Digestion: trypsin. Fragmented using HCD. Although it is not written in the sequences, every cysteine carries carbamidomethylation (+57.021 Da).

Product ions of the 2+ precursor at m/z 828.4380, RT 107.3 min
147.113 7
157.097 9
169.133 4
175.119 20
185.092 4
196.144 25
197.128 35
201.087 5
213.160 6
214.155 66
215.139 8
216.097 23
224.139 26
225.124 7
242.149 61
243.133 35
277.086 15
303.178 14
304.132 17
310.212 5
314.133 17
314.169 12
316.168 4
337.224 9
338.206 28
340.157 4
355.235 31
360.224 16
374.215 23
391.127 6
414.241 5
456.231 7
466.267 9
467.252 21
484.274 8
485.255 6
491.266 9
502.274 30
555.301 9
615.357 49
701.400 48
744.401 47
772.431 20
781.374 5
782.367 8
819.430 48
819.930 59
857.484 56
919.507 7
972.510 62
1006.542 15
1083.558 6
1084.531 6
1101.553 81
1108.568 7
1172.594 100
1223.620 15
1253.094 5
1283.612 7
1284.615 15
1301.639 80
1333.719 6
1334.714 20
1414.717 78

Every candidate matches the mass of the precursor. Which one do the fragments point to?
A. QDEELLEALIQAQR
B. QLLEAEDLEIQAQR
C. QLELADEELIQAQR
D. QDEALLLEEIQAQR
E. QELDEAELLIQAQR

Answer: B
Tally of matched b and y ions: 5 for A, 15 for B, 11 for C, 6 for D and 5 for E.

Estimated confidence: 0.99
Explained peaks:
1172.594 → y10
1101.553 → y9
1301.639 → y11
1414.717 → y12
214.155 → a2
972.510 → y8
242.149 → b2
819.930 → precursor-18^2+ 13C
857.484 → y7
615.357 → y5
819.430 → precursor-18^2+
744.401 → y6
243.133 → LE internal
355.235 → b3
502.274 → y4
338.206 → b3-17
224.139 → b2-18
374.215 → y3
467.252 → b4-17
175.119 → y1
1284.615 → y11-17
303.178 → y2
314.169 → LEA internal
337.224 → b3-18
466.267 → b4-18
215.139 → LE-28 internal
484.274 → b4
225.124 → b2-17
1283.612 → y11-18
1084.531 → y9-17
781.374 → b7-18
201.087 → EA internal